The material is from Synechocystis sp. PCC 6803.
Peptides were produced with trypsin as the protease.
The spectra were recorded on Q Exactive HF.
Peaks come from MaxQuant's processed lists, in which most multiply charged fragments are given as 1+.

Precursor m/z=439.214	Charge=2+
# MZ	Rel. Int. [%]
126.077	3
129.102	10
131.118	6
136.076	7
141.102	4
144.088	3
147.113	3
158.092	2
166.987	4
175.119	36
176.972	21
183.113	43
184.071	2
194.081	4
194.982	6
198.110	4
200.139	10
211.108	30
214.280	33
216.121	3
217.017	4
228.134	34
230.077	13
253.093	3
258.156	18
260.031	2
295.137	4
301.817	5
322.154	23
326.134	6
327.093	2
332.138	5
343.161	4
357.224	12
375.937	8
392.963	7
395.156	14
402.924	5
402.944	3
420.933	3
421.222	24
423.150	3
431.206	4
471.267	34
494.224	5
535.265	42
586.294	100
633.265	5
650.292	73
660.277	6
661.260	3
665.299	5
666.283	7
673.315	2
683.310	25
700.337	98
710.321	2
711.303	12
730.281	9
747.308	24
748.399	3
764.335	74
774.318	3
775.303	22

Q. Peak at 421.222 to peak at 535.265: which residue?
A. The residue mass of asparagine (N) is 114.043, which matches the gap of 114.043.

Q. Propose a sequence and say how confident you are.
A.
1. LNDNVM[+15.9949]R - 0.99

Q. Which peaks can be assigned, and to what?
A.
- 175.119: y(1)
- 322.154: y(2)
- 421.222: y(3)
- 535.265: y(4)
- 650.292: y(5)
- 764.335: y(6)
- 228.134: b(2)
- 343.161: b(3)
- 158.092: y(1)-NH3
- 258.156: y(2)-CH4SO
- 357.224: y(3)-CH4SO
- 471.267: y(4)-CH4SO
- 586.294: y(5)-CH4SO
- 633.265: y(5)-NH3
- 700.337: y(6)-CH4SO
- 747.308: y(6)-NH3
- 211.108: b(2)-NH3
- 326.134: b(3)-NH3
- 200.139: a(2)

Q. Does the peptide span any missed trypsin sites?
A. None present.

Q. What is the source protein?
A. Small ribosomal subunit protein bS6 (rpsF, P73636), residues 83 to 89.